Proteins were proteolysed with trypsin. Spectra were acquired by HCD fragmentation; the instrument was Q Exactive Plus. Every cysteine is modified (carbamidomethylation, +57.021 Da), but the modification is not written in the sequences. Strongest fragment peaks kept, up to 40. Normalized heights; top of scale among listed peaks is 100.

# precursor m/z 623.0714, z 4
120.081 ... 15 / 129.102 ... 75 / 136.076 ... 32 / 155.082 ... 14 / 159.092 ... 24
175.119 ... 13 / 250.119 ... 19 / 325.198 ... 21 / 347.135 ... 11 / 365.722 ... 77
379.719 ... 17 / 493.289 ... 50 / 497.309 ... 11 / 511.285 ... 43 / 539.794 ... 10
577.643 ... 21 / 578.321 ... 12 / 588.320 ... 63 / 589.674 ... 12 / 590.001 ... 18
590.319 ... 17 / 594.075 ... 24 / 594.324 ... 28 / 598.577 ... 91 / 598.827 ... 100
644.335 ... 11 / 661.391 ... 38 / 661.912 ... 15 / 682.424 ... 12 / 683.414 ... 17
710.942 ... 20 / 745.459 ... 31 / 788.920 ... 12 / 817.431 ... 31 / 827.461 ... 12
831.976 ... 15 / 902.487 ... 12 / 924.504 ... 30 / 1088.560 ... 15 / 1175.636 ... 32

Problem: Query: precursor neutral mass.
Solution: Mass (neutral) 2488.256 Da, computed as (m/z − 1.00728) × 4.

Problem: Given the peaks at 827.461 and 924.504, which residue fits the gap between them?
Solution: Here the gap is 97.043, a match for proline (P) with its residue mass of 97.053.

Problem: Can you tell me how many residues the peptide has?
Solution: It contains 23 residues.

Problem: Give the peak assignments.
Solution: {"827.46": "y7", "924.50": "y8", "511.29": "y9 2+", "539.79": "y10 2+", "1175.64": "y11", "588.32": "y11 2+", "788.92": "y14 2+", "817.43": "y15 2+", "577.64": "y16 3+", "325.20": "b3", "493.29": "b5", "129.10": "y1-H2O", "379.72": "b8-H3PO4 2+", "902.49": "b10-H3PO4", "1088.56": "b11-H3PO4", "598.58": "precursor-H3PO4 4+", "155.08": "internal PG", "159.09": "imm. W", "598.83": "precursor-H3PO4 4+ isotope"}

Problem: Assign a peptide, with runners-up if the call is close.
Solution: RPAPAVS[+79.9663]PGSWKPGPPGSPRPWK 99%

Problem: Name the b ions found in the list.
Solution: b3 and b5.

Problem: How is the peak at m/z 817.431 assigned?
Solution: m/z: 817.431 | Ion: y15 2+ | Description: the last 15 residues (GSWKPGPPGSPRPWK), charge 2+

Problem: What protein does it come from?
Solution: Chromosome alignment-maintaining phosphoprotein 1 (CHAMP1, Q96JM3), residues 302 to 324.